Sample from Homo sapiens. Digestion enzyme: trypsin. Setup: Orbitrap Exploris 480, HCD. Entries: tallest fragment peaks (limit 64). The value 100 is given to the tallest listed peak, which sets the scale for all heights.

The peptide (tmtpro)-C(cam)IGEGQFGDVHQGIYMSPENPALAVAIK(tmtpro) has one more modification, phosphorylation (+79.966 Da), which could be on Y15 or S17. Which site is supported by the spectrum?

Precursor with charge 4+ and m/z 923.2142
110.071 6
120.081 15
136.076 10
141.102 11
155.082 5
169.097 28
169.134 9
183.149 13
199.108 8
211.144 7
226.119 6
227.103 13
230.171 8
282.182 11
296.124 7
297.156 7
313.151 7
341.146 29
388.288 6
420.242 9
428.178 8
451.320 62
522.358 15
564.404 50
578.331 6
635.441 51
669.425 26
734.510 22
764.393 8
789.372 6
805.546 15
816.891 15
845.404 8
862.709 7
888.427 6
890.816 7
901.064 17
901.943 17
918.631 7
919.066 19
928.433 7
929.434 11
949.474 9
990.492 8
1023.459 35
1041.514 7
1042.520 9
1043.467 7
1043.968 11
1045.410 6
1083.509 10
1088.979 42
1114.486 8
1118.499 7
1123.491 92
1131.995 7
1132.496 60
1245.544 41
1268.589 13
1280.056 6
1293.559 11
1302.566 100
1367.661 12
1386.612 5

The location is Y15: (tmtpro)-C(cam)IGEGQFGDVHQGIY(ph)MSPENPALAVAIK(tmtpro). The site that agrees with b15 2+ at 1023.459 and b16 2+ at 1088.979 is Y15 and not S17.

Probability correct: 99%
Fragment assignments:
1302.566,b20 2+
1123.491,b17-H2O 2+
451.320,y1
1132.496,b17 2+
635.441,y3
564.404,y2
1088.979,b16 2+
1245.544,b19 2+
1023.459,b15 2+
341.146,int(PEN)
169.097,int(PA)
734.510,y4
901.943,b14 2+
805.546,y5
816.891,b12 2+
120.081,imm(F)
227.103,int(PE)
1268.589,b9
1367.661,b10
141.102,int(PA-CO)
1293.559,b20-H2O 2+
282.182,int(PAL)
136.076,imm(Y)
949.474,b6
845.404,b13 2+
199.108,int(PE-CO)
428.178,int(SPEN)
764.393,b4
918.631,y6
110.071,imm(H)
578.331,b2
1386.612,b22 2+